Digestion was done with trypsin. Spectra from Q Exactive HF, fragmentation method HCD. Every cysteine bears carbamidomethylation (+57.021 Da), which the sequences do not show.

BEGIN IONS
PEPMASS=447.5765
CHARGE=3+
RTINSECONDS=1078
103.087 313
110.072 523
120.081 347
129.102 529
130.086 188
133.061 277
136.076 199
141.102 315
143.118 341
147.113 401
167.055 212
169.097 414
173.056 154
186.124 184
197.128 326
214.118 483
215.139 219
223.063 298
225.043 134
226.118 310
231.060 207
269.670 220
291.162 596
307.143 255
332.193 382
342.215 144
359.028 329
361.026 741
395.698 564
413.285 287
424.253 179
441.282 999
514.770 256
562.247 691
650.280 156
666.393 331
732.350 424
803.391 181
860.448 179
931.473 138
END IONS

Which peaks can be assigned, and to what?
441.28 [b4], 562.25 [y5], 129.10 [y1-H2O], 732.35 [y7], 147.11 [y1], 332.19 [y3], 666.39 [b7], 226.12 [int(PAG)], 413.29 [a4], 269.67 [b5^2+], 130.09 [y1-NH3], 803.39 [y8], 424.25 [b4-NH3], 342.22 [b3]

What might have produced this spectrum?
KVNVPAGIDDGQK
Est. probability: 0.99